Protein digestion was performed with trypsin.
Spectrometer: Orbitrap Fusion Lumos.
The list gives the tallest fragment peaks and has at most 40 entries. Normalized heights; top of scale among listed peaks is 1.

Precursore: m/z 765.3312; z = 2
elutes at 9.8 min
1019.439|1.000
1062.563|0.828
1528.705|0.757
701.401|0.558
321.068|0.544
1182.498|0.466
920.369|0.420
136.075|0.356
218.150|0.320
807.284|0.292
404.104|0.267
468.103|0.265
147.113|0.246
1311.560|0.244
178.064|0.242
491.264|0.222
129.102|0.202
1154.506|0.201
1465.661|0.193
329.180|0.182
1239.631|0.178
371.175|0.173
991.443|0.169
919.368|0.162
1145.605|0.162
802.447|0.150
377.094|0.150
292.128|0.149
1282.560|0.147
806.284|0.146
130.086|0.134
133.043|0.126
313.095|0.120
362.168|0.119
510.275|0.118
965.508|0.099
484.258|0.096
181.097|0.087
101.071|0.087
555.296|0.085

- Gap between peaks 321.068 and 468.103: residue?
  They sit 147.035 apart, and that matches methionine (M) with oxidation (residue mass 147.035).

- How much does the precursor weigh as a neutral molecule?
  A neutral mass of 1528.648 Da follows from (m/z − 1.00728) × 2.

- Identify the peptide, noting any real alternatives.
  C[+57.0215]C[+57.0215]M[+15.9949]PYTPIC[+57.0215]IAK (very strong, 99%)

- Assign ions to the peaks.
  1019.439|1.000 ?
1062.563|0.828 y9
1528.705|0.757 ?
701.401|0.558 y6
321.068|0.544 b2
1182.498|0.466 ?
920.369|0.420 ?
136.075|0.356 Imm-Y
218.150|0.320 y2
807.284|0.292 ?
404.104|0.267 b3-CH4SO
468.103|0.265 b3
147.113|0.246 y1
1311.560|0.244 ?
178.064|0.242 ?
491.264|0.222 y4
129.102|0.202 y1-H2O
1154.506|0.201 ?
1465.661|0.193 ?
329.180|0.182 ?
1239.631|0.178 ?
371.175|0.173 int. PIC[+57.0215]
991.443|0.169 ?
919.368|0.162 ?
1145.605|0.162 y10-CH4SO
802.447|0.150 y7
377.094|0.150 ?
292.128|0.149 ?
1282.560|0.147 ?
806.284|0.146 ?
130.086|0.134 y1-NH3
133.043|0.126 a1
313.095|0.120 ?
362.168|0.119 int. PYT
510.275|0.118 ?
965.508|0.099 y8
484.258|0.096 int. PIC[+57.0215]I
181.097|0.087 ?
101.071|0.087 ?
555.296|0.085 int. PIC[+57.0215]IA

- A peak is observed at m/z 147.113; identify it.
  m/z 147.113 = y1; the last residue (K), charge 1+.

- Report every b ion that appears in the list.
  b2 and b3.

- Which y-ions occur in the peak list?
  y1, y2, y4, y6, y7, y8 and y9.